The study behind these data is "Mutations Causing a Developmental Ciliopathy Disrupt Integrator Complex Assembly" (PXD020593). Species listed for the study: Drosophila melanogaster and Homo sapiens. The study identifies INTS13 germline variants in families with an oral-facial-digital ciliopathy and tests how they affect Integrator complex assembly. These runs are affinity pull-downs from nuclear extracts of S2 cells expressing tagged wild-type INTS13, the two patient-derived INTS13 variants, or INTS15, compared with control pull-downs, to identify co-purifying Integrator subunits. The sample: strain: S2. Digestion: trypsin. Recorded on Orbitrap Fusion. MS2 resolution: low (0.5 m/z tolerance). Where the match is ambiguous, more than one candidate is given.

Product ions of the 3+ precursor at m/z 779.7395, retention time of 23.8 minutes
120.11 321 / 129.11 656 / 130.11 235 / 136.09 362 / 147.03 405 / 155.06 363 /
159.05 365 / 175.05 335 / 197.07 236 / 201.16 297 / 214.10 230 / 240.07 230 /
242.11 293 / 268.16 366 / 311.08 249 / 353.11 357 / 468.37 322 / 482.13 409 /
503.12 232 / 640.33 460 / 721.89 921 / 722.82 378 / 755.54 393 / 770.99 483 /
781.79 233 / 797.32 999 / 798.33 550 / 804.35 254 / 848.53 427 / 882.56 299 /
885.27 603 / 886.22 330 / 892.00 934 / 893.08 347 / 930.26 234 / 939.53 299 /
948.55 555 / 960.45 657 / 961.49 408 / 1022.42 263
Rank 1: SSPGLLSSVSATDLHSSAPASPIR (90%)
Mods: none; Calculated mass: 2336.1972 Da; Precursor error: -0.2 ppm; Explained intensity: 38%; Protein: CREB-regulated transcription coactivator, isoform B (Crtc, M9PFU2); Organism: Drosophila melanogaster; Precursor neutral mass: 2336.197 Da
Matched peaks:
120.11 321 none / 129.11 656 none / 130.11 235 none / 136.09 362 none / 147.03 405 a2 / 155.06 363 none /
159.05 365 none / 175.05 335 y1 or b2 / 197.07 236 none / 201.16 297 none / 214.10 230 none / 240.07 230 none /
242.11 293 none / 268.16 366 none / 311.08 249 b4-18 / 353.11 357 none / 468.37 322 none / 482.13 409 none /
503.12 232 none / 640.33 460 y6 / 721.89 921 y22^3 / 722.82 378 none / 755.54 393 y15^2 / 770.99 483 none /
781.79 233 none / 797.32 999 none / 798.33 550 none / 804.35 254 none / 848.53 427 y17^2 / 882.56 299 none /
885.27 603 y9 / 886.22 330 y9 isotope / 892.00 934 y18^2 / 893.08 347 none / 930.26 234 none / 939.53 299 y19-18^2 /
948.55 555 y19^2 / 960.45 657 none / 961.49 408 none / 1022.42 263 y10